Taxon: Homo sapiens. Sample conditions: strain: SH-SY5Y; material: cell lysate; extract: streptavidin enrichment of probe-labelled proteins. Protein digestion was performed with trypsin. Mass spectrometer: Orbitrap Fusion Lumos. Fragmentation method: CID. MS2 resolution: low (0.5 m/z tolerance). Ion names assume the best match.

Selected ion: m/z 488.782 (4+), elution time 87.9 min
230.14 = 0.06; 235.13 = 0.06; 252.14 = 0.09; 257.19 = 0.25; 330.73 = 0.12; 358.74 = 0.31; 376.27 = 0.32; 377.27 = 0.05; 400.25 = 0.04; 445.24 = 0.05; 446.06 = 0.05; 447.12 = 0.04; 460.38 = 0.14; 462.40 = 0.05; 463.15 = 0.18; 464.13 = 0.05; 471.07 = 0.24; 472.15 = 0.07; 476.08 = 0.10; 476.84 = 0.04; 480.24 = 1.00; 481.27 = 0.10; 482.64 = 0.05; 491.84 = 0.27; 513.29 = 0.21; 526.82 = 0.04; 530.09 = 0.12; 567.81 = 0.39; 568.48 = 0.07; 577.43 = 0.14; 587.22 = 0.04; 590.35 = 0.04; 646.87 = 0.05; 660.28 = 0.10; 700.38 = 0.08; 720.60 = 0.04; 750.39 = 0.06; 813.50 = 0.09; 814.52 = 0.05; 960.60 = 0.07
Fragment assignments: 376.27 [y1 +K[+229.1629]], 513.29 [y2 +H], 257.19 [y2++], 660.28 [y3 +F], 330.73 [y3++], 577.43 [y8++], 491.84 [y10+++ +YR], 530.09 [y11+++ +D], 567.81 [y12+++ +L], 252.14 [b2 +NH], 480.24 [b4 +LD], 400.25 [b6++ +YR], 590.35 [b10++], 720.60 [b12++ +LF], 235.13 [b2-NH3], 463.15 [b4-NH3], 377.27 [y1 isotope], 464.13 [b4-NH3 isotope], 481.27 [b4 isotope]
Leading candidate: NHLDYRPVALLFHK[+229.1629]
Chance of being right: 0.99
Modified residues: a TMT 6/10/11-plex tag on K14
Calculated monoisotopic mass: 1951.0995 Da
Intensity explained: 67%
Backbone bonds with an ion: 8 of 13
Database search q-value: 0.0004
Taxon: Homo sapiens
Observed mass: 1951.099 Da
Residues whose order the peaks leave open: N1-H2, Y5-R6, P7-L10